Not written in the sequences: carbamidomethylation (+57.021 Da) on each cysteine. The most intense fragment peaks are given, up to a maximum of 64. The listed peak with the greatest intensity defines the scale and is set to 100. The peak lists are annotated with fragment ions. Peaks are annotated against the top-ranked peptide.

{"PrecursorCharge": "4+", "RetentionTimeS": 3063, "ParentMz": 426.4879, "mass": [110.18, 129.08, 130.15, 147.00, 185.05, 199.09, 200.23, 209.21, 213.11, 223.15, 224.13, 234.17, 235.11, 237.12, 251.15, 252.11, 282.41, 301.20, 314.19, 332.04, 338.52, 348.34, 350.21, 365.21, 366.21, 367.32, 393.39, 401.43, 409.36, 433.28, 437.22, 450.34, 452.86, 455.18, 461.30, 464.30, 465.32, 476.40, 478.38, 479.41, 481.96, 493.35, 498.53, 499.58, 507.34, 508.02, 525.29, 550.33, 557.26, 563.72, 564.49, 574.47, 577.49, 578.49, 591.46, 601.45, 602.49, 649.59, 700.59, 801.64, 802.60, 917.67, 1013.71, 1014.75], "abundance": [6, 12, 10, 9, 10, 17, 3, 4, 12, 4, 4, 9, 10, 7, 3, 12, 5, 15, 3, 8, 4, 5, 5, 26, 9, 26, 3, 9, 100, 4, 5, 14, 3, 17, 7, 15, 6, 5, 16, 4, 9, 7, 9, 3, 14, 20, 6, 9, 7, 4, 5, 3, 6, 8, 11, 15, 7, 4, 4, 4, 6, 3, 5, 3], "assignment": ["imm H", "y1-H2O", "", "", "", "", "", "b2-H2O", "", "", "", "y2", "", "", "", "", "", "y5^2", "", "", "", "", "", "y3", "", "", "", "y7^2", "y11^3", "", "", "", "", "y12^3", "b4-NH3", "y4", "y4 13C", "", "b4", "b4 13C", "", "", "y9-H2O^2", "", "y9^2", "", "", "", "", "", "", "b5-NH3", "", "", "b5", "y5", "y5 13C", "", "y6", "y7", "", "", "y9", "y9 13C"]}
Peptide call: LLNHIVPDTVHVMSK (0.99)
Mass error: -0.7 ppm
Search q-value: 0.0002
Source protein: Fe-S cluster assembly ATPase SufC (sufC, A0A1S1P444)
Measured neutral mass: 1701.922 Da
Stretches of unproven order: L1-N3, P7-D8, S14-K15

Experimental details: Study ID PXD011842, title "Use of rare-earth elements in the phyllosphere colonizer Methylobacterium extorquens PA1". The sample material stems from Methylorubrum extorquens PA1. Cells lysed in 8 M urea by sonication, reduced with TCEP, alkylated with iodoacetamide, trypsin-digested, C18-desalted; nanoLC on a 50 cm EASY-Spray C18 column, Orbitrap Fusion DDA top-speed with HCD and ion-trap MS2. Conditions of this sample: strain: PA1; material: bacterial cells. Enzyme used for proteolysis: trypsin. How were the spectra acquired? On Orbitrap Fusion, using HCD. Fragment tolerance: 0.5 m/z.